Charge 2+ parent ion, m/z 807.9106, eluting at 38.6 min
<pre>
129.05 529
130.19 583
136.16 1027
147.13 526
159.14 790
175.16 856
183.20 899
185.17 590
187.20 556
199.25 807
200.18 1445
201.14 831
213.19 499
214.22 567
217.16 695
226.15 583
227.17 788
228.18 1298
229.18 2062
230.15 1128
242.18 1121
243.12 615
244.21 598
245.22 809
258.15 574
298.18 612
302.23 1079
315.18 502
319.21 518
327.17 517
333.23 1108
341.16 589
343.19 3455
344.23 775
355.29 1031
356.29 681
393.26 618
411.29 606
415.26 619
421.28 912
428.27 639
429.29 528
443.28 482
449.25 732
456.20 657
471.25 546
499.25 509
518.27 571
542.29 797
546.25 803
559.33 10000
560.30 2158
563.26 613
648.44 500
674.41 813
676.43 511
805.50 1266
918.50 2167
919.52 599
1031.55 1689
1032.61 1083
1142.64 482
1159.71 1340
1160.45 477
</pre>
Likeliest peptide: IDNIQLIMDPETGR
Chance of being right: 99%
Calculated monoisotopic mass: 1613.8083 Da
Error: -1.0 ppm
Explained intensity: 49%
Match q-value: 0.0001
Species: Apis mellifera
Precursor neutral mass: 1613.807 Da
Order not fixed by the main ion series: I1-D2, P10-E11, T12-G13
Interpreted peaks:
175.16,y1
333.23,y3
559.33,y5
674.41,y6
805.50,y7
918.50,y8
1031.55,y9
1159.71,y10
229.18,b2
343.19,b3
456.20,b4
214.22,y2-H2O
542.29,y5-NH3
1142.64,y10-NH3
428.27,a4
560.30,y5 isotope
919.52,y8 isotope
1032.61,y9 isotope

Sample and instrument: This one is from Apis mellifera. Experimental condition: material: hemocytes; extract: cell-surface tryptic shaving peptides. Enzymatic digestion was performed using trypsin. The instrument was Orbitrap Exploris 240, and the fragmentation method was HCD. Low-resolution MS/MS; allow 0.5 m/z on fragment masses.